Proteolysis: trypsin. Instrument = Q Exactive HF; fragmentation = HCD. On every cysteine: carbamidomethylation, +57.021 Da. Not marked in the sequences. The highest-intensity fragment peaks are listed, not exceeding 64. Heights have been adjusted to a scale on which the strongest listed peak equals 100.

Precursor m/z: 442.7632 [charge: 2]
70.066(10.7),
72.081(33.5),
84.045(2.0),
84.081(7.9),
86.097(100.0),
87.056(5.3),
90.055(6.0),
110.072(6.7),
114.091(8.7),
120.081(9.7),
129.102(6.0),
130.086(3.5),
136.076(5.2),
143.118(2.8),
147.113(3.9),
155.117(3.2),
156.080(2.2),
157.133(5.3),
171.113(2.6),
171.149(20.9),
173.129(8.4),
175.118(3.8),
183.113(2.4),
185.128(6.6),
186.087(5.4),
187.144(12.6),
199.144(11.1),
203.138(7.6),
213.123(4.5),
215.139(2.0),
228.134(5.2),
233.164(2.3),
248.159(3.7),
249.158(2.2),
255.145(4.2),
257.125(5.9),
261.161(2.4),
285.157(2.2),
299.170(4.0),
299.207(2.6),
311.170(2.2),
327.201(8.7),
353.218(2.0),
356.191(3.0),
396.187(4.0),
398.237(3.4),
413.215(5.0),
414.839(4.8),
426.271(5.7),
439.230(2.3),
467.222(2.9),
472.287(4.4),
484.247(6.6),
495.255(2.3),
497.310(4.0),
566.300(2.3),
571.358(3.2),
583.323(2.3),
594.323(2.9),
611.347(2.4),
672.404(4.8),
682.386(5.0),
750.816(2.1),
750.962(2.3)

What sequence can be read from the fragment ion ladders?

Neutral mass 883.512 Da (precursor m/z 442.7632, 2+).

b series, read from the N-terminus, beginning at a proton (1.007):
b2 199.144: +198.137 = a mass that would fit V + V
b? 327.201: +128.057 = a gap (could be Q, or A + G, in either order)
b? 426.271: +99.070 = V
b? 497.310: +71.039 = A
b? 611.347: +114.037 = N
b? 682.386: +71.039 = A
From the last b ion to the whole peptide (MH+, less water): 184.12 = a gap (could be A + L/I, in either order)

Reading, N- to C-terminus: [198.137][128.057]VANA[184.12] (unresolved stretches are given as masses).

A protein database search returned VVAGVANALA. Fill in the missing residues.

- VV: calculated 198.137, observed 198.137
- AG: calculated 128.059, observed 128.057
- LA: calculated 184.121, observed 184.12
The peptide's calculated mass is 883.513 Da.

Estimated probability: 99%
Peak labels: 72.081 = imm(V), 86.097 = imm(L/I), 87.056 = imm(N), 90.055 = y1, 143.118 = internal VA-28, 171.113 = internal VA, 171.149 = a2, 185.128 = y2-18, 186.087 = internal AN, 199.144 = b2, 203.138 = y2, 228.134 = internal VAG, 257.125 = internal ANA, 285.157 = internal VAN, 299.170 = internal NAL, 299.207 = a4, 327.201 = b4, 356.191 = internal VANA, 426.271 = b5, 497.310 = b6, 594.323 = b7-17, 611.347 = b7, 682.386 = b8